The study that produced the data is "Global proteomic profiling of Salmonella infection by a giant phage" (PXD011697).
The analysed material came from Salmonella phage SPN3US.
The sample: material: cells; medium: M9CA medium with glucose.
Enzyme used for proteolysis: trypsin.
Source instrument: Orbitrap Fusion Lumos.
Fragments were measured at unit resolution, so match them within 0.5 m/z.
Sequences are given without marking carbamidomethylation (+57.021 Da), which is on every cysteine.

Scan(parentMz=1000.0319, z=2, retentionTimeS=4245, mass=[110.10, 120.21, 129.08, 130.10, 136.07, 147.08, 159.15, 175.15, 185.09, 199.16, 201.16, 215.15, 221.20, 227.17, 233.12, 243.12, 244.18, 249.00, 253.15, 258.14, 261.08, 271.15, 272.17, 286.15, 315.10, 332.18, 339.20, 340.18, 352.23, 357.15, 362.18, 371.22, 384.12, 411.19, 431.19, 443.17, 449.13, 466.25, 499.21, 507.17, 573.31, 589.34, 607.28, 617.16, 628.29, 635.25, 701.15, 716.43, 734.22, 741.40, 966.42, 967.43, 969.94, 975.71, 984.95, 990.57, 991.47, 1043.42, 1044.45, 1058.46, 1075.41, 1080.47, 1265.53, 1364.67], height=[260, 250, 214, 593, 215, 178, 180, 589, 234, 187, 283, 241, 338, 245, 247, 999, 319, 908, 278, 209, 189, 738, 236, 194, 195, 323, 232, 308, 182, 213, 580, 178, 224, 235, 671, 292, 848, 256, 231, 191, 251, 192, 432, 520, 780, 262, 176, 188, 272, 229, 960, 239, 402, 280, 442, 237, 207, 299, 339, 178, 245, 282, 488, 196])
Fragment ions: 175.15 is y1 +R, 628.29 is y6, 741.40 is y7 +L, 966.42 is y9 +PQ, 1080.47 is y10 +N, 1265.53 is y12 +GQ, 1364.67 is y13 +V, 249.00 is b2 +[-17.0265]-QH, 362.18 is b3 +L, 449.13 is b4 +S, 635.25 is b5 +W, 734.22 is b6 +V, 371.22 is y3-H2O, 443.17 is y4-NH3, 431.19 is b4-H2O, 617.16 is b5-H2O, 716.43 is b6-H2O, 221.20 is a2, 607.28 is a5, 110.10 is immonium H, 159.15 is immonium W, 967.43 is y9 isotope
Proposed peptide: [-17.0265]-QHLSWVGQNPQLPAATLR [almost certain]
PTMs: cyclisation to pyroglutamate on the N-terminus; Molecular formula: C90H139N27O25; Theoretical neutral mass: 1998.0435 Da; Precursor mass error: +2.9 ppm; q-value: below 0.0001; Precursor neutral mass: 1998.049 Da